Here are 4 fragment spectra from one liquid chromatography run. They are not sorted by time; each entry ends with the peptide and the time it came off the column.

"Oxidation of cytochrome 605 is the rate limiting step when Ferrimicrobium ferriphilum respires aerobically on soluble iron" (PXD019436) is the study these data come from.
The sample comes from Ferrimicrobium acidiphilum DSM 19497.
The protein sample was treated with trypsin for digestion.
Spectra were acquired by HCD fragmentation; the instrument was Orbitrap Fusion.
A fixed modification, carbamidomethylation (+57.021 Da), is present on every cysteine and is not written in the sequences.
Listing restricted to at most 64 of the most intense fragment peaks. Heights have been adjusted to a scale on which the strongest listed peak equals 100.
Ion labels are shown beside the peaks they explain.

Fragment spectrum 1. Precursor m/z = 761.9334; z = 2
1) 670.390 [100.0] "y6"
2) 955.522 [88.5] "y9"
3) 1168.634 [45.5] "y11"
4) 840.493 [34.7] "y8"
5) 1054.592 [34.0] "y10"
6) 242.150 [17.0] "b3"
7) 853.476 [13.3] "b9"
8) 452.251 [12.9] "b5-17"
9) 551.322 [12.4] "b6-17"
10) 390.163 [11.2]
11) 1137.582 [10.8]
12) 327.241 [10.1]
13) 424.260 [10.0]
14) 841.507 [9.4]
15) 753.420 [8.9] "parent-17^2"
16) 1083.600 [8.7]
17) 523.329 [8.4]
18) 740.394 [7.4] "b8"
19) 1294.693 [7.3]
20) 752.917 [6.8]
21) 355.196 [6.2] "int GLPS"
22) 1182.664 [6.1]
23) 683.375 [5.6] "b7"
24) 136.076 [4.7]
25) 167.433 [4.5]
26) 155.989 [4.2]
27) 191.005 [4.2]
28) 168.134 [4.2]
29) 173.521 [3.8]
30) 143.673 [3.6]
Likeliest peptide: LGALNVDGLPSTRPI, probability 99%
Retention time: 34.3 min

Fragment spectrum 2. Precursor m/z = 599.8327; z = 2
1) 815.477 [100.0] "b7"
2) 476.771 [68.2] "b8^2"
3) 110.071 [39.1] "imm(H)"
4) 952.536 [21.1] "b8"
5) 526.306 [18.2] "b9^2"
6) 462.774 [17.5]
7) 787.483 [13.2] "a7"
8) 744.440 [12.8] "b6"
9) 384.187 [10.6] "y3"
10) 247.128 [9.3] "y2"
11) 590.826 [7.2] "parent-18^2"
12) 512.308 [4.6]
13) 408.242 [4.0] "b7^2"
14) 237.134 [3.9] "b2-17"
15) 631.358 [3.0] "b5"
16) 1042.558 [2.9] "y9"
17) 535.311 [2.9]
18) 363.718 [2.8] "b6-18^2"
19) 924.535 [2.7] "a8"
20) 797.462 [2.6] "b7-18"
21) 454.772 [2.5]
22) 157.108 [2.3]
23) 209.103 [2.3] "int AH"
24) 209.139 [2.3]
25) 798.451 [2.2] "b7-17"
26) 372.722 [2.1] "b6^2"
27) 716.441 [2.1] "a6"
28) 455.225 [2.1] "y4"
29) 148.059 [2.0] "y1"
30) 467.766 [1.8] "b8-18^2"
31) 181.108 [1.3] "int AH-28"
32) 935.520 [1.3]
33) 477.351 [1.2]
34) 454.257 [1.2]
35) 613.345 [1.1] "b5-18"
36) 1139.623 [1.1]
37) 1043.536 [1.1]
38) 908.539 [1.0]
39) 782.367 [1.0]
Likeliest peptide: RPYLTLAHVE, probability 99%
Retention time: 26.3 min

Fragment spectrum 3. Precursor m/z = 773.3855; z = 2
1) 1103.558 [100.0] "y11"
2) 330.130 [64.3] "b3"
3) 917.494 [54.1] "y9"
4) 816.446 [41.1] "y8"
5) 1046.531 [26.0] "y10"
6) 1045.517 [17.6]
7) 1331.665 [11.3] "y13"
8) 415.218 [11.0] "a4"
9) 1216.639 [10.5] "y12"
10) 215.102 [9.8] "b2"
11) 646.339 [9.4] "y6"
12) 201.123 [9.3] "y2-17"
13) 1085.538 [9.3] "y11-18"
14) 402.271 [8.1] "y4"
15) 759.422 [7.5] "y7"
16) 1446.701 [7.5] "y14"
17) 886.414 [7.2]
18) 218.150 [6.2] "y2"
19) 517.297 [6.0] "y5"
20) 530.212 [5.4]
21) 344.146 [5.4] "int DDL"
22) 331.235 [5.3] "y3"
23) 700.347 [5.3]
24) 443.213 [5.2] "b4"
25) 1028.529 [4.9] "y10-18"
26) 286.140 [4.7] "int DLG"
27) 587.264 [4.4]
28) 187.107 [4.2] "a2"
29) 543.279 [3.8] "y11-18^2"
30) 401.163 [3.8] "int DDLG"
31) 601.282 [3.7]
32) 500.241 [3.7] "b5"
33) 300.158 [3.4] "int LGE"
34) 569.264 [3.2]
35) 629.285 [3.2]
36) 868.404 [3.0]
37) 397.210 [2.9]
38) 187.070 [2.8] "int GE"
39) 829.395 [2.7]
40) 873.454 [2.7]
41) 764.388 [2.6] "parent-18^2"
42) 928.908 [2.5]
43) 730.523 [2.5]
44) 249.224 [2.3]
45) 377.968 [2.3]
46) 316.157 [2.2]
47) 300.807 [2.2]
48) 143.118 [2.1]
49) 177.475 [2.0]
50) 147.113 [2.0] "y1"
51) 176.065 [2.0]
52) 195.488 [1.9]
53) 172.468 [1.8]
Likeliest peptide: VDDLGETGLEDAIAK, probability 99%
Retention time: 33.6 min

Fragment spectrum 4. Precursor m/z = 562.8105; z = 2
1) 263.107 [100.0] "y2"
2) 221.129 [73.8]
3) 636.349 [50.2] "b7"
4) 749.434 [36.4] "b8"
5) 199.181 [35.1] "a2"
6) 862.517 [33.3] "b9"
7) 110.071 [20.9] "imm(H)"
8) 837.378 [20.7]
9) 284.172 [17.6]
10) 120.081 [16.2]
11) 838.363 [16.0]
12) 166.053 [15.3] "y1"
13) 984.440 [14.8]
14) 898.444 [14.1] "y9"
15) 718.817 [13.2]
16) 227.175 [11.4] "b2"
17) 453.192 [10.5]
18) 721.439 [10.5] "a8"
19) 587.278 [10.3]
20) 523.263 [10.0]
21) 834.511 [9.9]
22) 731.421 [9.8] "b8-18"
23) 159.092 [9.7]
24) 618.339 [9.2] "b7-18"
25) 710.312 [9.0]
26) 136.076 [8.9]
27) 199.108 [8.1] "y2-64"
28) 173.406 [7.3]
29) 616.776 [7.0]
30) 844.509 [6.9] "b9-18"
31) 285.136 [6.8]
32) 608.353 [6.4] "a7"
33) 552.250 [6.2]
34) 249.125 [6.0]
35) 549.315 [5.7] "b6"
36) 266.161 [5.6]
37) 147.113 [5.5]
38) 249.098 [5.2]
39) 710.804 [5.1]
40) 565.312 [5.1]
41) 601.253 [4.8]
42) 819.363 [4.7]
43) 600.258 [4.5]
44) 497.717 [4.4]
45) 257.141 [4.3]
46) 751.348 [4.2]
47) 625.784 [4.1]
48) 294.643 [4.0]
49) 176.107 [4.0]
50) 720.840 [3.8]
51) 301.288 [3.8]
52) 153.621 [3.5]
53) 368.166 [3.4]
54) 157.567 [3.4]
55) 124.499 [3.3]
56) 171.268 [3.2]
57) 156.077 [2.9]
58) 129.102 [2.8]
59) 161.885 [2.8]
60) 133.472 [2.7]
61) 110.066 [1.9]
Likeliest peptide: LIAGGHSLLPM(ox), probability 95%
Retention time: 34.5 min